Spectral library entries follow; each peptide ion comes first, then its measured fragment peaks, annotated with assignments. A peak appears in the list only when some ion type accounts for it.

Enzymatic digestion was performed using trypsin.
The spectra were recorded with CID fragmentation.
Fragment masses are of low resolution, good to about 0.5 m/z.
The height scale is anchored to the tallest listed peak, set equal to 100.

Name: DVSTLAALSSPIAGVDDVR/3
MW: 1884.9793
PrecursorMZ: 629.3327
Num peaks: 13
471.43 30 y9^2
504.33 19 y4
558.47 19 y11^2
614.03 100 b13^2
658.42 29 b7
660.22 88 y6
685.99 32 y14^2
692.00 41 b15^2
731.47 30 y7
742.58 22 y15^2
771.34 36 b8
836.47 35 y17^2
858.41 31 b9
Posterior probability: 99%

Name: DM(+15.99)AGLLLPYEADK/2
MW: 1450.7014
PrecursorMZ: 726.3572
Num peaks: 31
263.13 3 b2
333.28 6 y3
334.13 4 b3
391.25 7 b4
444.31 3 y4-H2O
462.24 7 y4
476.20 8 a5
486.30 4 b5-H2O
504.24 25 b5
505.22 4 b5 M+1
589.32 5 a6
599.37 11 b6-H2O
600.31 3 b6-H2O M+1
617.32 55 b6
618.39 12 b6 M+1
625.33 4 y5
702.41 8 a7
704.38 16 y6-H2O
712.41 13 b7-H2O
713.36 4 b7-H2O M+1
835.50 100 y7
836.50 26 y7 M+1
948.55 67 y8
949.53 24 y8 M+1
990.66 2 b9
1061.65 8 y9
1062.68 4 y9 M+1
1118.65 16 y10
1119.63 10 b10
1189.70 16 y11
1190.78 10 y11 M+1
Posterior probability: 99%